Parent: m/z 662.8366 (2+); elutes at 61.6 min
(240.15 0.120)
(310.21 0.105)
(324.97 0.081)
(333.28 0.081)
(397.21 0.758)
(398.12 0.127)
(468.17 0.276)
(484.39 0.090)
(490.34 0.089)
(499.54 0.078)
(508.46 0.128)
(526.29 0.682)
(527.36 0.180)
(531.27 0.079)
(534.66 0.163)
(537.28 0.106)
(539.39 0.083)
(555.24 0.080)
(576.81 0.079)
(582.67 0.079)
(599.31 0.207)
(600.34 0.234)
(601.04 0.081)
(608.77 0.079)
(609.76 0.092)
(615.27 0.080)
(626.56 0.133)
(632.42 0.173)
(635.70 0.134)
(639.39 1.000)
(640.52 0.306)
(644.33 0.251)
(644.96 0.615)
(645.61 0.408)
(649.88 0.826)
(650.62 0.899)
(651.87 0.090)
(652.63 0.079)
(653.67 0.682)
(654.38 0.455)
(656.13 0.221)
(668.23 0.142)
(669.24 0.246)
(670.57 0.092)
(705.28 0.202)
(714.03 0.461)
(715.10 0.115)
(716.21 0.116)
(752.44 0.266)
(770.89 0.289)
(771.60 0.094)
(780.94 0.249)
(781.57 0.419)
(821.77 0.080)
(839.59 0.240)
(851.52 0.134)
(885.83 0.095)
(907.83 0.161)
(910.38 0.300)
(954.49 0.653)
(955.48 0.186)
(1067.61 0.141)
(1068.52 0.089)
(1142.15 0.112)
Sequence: EQIDSILESYK [firm, 99%]
Modified residues: none | Formula: C58H93N13O22 | Precursor mass error: +2.1 ppm | Matched intensity: 42% | Bonds covered: 8 of 10 | From protein: Uncharacterized protein (SAMN02745229_00030, A0A1M5PLP1) | Location: 304-314 | Species: Butyrivibrio fibrisolvens | Measured neutral mass: 1323.659 Da
Ion assignments: b(2)-H2O at 240.15; y(2) at 310.21; y(3) at 397.21; y(3) isotope at 398.12; b(4)-H2O at 468.17; y(4) at 526.29; y(4) isotope at 527.36; b(5)-H2O at 555.24; y(5) at 639.39; y(5) isotope at 640.52; prec-H2O++ at 653.67; b(6)-NH3 at 669.24; y(6) at 752.44; y(7) at 839.59; b(8)-H2O at 910.38; y(8) at 954.49; y(8) isotope at 955.48; y(9) at 1067.61; y(9) isotope at 1068.52

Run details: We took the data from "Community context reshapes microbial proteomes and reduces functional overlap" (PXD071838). The proteins underwent trypsin digestion. Note that fragmentation was by CID. Low-resolution MS/MS; allow 0.5 m/z on fragment masses.